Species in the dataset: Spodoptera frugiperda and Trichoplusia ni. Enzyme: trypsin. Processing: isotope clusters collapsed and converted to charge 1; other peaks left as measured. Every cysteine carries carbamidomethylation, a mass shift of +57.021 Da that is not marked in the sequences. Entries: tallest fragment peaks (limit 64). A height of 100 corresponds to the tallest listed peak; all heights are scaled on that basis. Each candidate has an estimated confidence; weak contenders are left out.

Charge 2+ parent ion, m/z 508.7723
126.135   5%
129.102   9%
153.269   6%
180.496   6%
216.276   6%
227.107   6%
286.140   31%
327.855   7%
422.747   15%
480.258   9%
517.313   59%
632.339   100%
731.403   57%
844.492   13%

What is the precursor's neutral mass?
First m/z − 1.00728, then × 2: 1015.530 Da.

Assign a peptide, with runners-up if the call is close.
GDLVDVRDK (0.99)

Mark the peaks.
y1-H2O (129.102) | b3 (286.140) | y7^2 (422.747) | y8^2 (480.258) | y4 (517.313) | y5 (632.339) | y6 (731.403) | y7 (844.492)

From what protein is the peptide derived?
60S acidic ribosomal protein P0 (LOC118262435, Q8WQJ2, Spodoptera frugiperda), residues 93 to 101 (not unique: other genes encoding it, 1).

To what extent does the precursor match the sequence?
The calculated value is m/z 508.7722, and the resulting error is +0.2 ppm.